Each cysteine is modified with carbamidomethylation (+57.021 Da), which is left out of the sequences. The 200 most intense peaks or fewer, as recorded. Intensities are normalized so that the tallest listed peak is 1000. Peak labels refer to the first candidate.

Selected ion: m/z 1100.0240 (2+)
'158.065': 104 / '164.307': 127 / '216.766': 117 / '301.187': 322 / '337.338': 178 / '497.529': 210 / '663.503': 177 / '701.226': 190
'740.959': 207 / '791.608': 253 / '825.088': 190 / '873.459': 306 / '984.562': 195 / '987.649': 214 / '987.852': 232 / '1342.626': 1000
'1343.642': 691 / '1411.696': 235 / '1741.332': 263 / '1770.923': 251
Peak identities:
  301.187 y3
  873.459 y9
  1342.626 y13
Assignment: CGLGELNIPENEPGSSIMPGK [low]
Precursor neutral mass: 2198.033 Da

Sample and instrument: Sample conditions: organism: Helicobacter pylori. The proteins were cleaved with trypsin.